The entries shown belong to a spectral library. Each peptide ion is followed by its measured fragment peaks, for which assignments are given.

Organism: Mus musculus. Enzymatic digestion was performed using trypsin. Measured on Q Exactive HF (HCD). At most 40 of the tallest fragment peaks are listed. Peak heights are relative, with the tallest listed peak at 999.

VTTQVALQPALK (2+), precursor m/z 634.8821
120.081	658	?
129.066	179	?
129.102	857	y1-18
130.087	290	y1-17
133.061	358	?
136.076	999	?
143.118	205	?
147.076	291	?
147.113	412	y1
155.082	189	?
171.113	209	?
173.129	473	a2
175.119	548	?
183.113	329	b2-18
185.165	176	?
187.144	433	?
197.129	202	?
199.181	174	?
200.103	233	?
201.123	526	b2
212.104	202	?
215.139	189	?
216.098	230	?
228.134	224	?
230.114	455	?
242.150	227	?
244.129	914	?
249.160	179	?
260.197	210	y2
265.118	253	?
288.203	186	?
293.113	547	?
322.186	162	?
329.182	167	internal TQV
422.156	540	?
428.288	909	y4
669.427	167	y6
740.465	547	y7
754.459	226	?
839.535	333	y8
Posterior probability: 99%

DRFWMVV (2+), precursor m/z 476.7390
120.081	999	F immonium
129.103	165	?
130.050	80	?
130.065	208	?
133.061	115	?
136.076	148	?
149.044	68	?
159.091	80	W immonium
166.086	350	?
173.128	82	?
175.119	75	?
183.149	63	?
197.128	85	?
200.140	99	?
201.123	93	?
203.121	67	?
207.113	60	?
217.155	170	y2
221.085	68	?
225.042	125	?
225.103	130	?
239.095	103	?
253.119	77	?
255.109	119	b2-17
272.135	168	b2
295.103	72	?
299.063	89	?
309.162	61	?
322.153	343	?
330.668	119	?
346.152	71	?
402.174	147	b3-17
419.207	107	b3
436.231	74	?
577.288	116	a4
605.283	342	b4
708.328	617	a5
736.323	797	b5
807.397	356	a6
835.389	113	b6
Posterior probability: 95%

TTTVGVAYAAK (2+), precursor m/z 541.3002
120.081	350	?
126.055	387	?
129.103	806	y1-18
130.087	598	y1-17
133.061	179	?
136.076	677	Y immonium
143.118	105	?
147.113	225	y1
154.050	239	?
156.076	143	?
157.097	223	?
158.092	109	?
171.076	341	?
173.092	160	?
173.129	640	?
175.107	211	a2
175.119	430	?
183.112	130	?
185.092	299	b2-18
189.087	999	?
197.129	108	?
201.123	289	y2-17
203.103	175	b2
217.082	389	?
218.151	116	y2
240.134	101	?
268.130	172	?
274.188	124	?
286.140	238	b3-18
289.188	128	y3
423.236	338	?
452.249	114	y4
523.289	178	y5
579.326	589	?
679.377	482	y7
694.354	193	?
751.375	349	?
778.449	128	y8
866.399	704	?
879.501	157	y9
Posterior probability: 99%